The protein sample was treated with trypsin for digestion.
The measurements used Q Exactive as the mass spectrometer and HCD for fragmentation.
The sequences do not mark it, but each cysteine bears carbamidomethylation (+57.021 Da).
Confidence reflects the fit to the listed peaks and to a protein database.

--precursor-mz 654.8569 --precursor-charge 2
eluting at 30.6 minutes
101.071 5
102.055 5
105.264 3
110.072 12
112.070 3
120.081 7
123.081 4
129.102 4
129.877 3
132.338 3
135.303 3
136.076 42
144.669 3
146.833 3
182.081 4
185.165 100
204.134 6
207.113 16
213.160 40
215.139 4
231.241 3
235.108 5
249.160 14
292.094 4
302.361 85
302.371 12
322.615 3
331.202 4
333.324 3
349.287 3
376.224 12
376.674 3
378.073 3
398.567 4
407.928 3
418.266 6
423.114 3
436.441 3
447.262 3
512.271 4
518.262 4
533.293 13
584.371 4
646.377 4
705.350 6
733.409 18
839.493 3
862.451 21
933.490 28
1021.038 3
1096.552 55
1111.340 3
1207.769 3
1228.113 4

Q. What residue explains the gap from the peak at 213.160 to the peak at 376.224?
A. The step is 163.064; tyrosine (Y) has residue mass 163.063 and matches it.

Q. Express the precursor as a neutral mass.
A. Evaluating 2 × (m/z − 1.00728) gives 1307.699 Da.

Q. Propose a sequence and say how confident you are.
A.
1. VIYAESIDTLGK	99%

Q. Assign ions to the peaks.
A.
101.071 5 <unassigned>
102.055 5 <imm. E>
105.264 3 <unassigned>
110.072 12 <unassigned>
112.070 3 <unassigned>
120.081 7 <unassigned>
123.081 4 <unassigned>
129.102 4 <y1-H2O>
129.877 3 <unassigned>
132.338 3 <unassigned>
135.303 3 <unassigned>
136.076 42 <imm. Y>
144.669 3 <unassigned>
146.833 3 <unassigned>
182.081 4 <unassigned>
185.165 100 <a2>
204.134 6 <y2>
207.113 16 <internal YA-CO>
213.160 40 <b2>
215.139 4 <internal TL>
231.241 3 <unassigned>
235.108 5 <internal YA>
249.160 14 <unassigned>
292.094 4 <unassigned>
302.361 85 <unassigned>
302.371 12 <unassigned>
322.615 3 <unassigned>
331.202 4 <unassigned>
333.324 3 <unassigned>
349.287 3 <unassigned>
376.224 12 <b3>
376.674 3 <unassigned>
378.073 3 <unassigned>
398.567 4 <unassigned>
407.928 3 <unassigned>
418.266 6 <y4>
423.114 3 <unassigned>
436.441 3 <unassigned>
447.262 3 <b4>
512.271 4 <unassigned>
518.262 4 <unassigned>
533.293 13 <y5>
584.371 4 <unassigned>
646.377 4 <y6>
705.350 6 <unassigned>
733.409 18 <y7>
839.493 3 <unassigned>
862.451 21 <y8>
933.490 28 <y9>
1021.038 3 <unassigned>
1096.552 55 <y10>
1111.340 3 <unassigned>
1207.769 3 <unassigned>
1228.113 4 <unassigned>

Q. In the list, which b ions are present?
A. b2, b3 and b4.

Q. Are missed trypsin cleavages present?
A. Count: 0.